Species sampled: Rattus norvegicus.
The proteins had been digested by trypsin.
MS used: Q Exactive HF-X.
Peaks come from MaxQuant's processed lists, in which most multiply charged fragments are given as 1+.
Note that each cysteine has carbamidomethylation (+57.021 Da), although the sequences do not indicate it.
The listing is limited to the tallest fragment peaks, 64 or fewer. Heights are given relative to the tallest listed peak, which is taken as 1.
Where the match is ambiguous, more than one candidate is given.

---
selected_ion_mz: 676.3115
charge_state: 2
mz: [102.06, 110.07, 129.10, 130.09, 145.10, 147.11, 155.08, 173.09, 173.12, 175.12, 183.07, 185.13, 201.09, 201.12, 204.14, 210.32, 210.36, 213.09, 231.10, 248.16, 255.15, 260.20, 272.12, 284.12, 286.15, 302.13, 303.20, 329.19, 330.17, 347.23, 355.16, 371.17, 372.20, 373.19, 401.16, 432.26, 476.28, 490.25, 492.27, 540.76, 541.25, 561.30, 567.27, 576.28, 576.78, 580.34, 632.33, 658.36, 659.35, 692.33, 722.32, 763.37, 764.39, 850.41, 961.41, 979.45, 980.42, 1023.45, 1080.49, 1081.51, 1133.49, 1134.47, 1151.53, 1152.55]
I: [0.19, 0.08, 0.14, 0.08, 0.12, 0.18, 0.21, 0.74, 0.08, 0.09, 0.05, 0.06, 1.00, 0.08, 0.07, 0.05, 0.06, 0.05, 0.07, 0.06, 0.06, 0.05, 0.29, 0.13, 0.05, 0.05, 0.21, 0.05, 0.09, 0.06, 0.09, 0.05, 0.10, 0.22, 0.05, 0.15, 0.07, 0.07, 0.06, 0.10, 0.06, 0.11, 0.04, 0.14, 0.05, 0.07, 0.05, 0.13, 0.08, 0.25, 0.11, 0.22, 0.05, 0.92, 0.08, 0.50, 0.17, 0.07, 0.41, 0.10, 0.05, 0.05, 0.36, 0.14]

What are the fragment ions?
147.11 = y1 +K, 432.26 = y3 +RE, 561.30 = y4 +E, 692.33 = y5 +M, 763.37 = y6 +A, 850.41 = y7 +S, 979.45 = y8 +E, 1080.49 = y9 +T, 540.76 = y9++, 1151.53 = y10 +A, 576.28 = y10++, 201.09 = b2 +AE, 272.12 = b3 +A, 129.10 = y1-H2O, 130.09 = y1-NH3, 373.19 = y6-H2O++, 567.27 = y10-H2O++, 183.07 = b2-H2O, 355.16 = b4-H2O, 173.09 = a2, 213.09 = internal TE-H2O, 231.10 = internal TE, 284.12 = internal EAT-H2O, 302.13 = internal EAT, 102.06 = imm E

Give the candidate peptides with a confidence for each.
AEATESAMEREK
ID confidence: 99%

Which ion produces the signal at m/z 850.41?
What appears at m/z 850.41 is y7, namely the last 7 residues (SAMEREK), charge 1+.

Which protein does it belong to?
Heterogeneous nuclear ribonucleoproteins A2/B1 (Hnrnpa2b1, A0ABK0KZ59), residues 407 to 418.